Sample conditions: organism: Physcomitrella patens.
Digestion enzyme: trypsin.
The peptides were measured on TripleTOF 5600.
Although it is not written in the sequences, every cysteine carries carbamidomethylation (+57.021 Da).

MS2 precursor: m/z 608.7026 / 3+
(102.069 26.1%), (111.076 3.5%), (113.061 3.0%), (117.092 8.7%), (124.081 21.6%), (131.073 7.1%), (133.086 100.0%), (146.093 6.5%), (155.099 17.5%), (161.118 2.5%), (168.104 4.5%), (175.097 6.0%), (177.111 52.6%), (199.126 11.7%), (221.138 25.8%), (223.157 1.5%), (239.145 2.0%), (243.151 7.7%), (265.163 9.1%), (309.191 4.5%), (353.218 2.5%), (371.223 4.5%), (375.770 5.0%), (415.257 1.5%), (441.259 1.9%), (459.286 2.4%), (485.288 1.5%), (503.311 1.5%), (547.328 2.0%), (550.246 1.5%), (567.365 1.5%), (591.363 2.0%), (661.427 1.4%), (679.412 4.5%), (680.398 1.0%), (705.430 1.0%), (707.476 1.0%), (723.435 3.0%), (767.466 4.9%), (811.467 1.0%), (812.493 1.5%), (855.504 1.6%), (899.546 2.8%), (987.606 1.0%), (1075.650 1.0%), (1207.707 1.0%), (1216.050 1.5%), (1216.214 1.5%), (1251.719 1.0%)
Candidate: LSLTDIVIDINRVPKK, probability 90%
Mods: none
Formula: C82H146N22O24
Theoretical neutral mass: 1823.0880 Da
Mass error: -1.1 ppm
Backbone bonds with an ion: 4 of 15
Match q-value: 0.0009
Observed mass: 1823.086 Da
Peaks accounted for:
m/z 591.363: y10^2
m/z 855.504: b8
m/z 415.257: b4
m/z 485.288: y8^2
m/z 812.493: y14^2
m/z 705.430: y12^2